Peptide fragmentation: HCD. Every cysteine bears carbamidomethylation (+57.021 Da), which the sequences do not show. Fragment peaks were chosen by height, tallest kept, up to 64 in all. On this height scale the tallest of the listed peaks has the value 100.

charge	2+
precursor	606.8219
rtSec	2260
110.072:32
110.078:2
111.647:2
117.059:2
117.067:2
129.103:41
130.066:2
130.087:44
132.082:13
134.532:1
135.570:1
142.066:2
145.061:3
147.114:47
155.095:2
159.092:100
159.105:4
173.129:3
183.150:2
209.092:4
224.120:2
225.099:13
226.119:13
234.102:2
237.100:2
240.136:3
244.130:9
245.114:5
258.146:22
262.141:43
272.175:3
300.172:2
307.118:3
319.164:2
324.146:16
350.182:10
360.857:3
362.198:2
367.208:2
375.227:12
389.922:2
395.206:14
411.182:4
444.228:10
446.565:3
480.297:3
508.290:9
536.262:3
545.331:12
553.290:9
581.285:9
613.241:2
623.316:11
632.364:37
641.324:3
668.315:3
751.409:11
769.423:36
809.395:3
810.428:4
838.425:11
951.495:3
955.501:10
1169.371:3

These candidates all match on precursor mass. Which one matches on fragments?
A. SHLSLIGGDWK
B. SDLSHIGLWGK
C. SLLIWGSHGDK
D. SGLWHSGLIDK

D = SGLWHSGLIDK. The counts of b and y ions that match are 2 for A, 1 for B, 4 for C and 13 for D.

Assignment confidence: 0.99
Explained peaks: imm. H 110.072, a2 117.067, y1-18 129.103, y1-17 130.087, b2 145.061, y1 147.114, imm. W 159.092, int HS 225.099, b3-18 240.136, y2-18 244.130, y2-17 245.114, b3 258.146, y2 262.141, int LW-28 272.175, int LW 300.172, int WH 324.146, y3 375.227, int HSGL 395.206, int WHS 411.182, b4 444.228, y5 545.331, a5 553.290, b5 581.285, y6 632.364, b6 668.315, y7-18 751.409, y7 769.423, a8 810.428, b8 838.425, y8 955.501